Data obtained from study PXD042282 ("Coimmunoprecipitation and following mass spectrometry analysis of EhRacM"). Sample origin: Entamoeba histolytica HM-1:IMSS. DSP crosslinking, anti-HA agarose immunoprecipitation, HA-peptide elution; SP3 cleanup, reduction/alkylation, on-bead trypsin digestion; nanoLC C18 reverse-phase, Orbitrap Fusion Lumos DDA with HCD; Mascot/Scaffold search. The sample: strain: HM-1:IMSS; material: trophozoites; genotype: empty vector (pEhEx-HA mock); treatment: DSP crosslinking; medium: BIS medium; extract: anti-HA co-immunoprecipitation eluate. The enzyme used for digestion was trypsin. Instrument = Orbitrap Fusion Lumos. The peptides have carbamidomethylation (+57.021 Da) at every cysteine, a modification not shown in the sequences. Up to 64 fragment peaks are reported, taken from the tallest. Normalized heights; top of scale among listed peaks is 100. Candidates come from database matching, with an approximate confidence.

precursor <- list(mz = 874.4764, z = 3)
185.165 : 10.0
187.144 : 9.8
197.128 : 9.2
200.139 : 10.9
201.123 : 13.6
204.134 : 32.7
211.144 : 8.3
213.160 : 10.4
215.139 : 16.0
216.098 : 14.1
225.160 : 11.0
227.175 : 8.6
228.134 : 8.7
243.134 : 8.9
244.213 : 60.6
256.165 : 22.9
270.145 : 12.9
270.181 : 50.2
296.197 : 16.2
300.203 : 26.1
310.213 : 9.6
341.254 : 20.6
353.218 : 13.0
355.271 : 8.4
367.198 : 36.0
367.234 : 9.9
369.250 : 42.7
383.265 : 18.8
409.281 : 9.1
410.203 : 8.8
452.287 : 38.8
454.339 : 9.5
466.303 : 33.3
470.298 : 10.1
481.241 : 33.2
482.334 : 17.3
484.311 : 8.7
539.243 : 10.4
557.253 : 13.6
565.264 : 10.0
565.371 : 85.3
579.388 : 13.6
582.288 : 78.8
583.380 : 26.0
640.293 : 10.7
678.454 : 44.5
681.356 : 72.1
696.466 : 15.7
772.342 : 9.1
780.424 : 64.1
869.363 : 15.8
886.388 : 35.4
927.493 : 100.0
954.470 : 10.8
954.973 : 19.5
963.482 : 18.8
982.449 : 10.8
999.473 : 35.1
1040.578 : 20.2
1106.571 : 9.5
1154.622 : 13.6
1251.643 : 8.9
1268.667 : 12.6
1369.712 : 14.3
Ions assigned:
204.134 y2 +GK
367.198 y3 +Y
481.241 y4 +N
582.288 y5 +T
681.356 y6 +V
780.424 y7 +V
927.493 y8 +F
1040.578 y9 +L
1154.622 y10 +N
1268.667 y11 +N
1369.712 y12 +T
963.482 y18^2
270.181 b3 +IGV
369.250 b4 +V
482.334 b5 +L
583.380 b6 +T
696.466 b7 +I
565.264 y5-NH3
1251.643 y11-NH3
954.470 y18-H2O^2
954.973 y18-NH3^2
565.371 b6-H2O
678.454 b7-H2O
341.254 a4
454.339 a5
185.165 VL-CO internal
187.144 LT-CO internal
197.128 LT-H2O internal
200.139 NL-CO internal
201.123 VT internal
211.144 IP internal
213.160 VL internal
215.139 LT internal
216.098 TN internal
228.134 NL internal
256.165 GVV internal
270.145 PAT internal
557.253 PATGTE internal
Proposed sequence: IGVVLTIPATGTETNNLFVVTNYGK (99%)
Calculated monoisotopic mass: 2620.4112 Da
Mass error: -1.5 ppm
Share of listed intensity explained: 69%
Cleavages seen: 16 of 24
Precursor neutral mass: 2620.407 Da
Residues the ladder does not order: I1-V3, P8-E13, G24-K25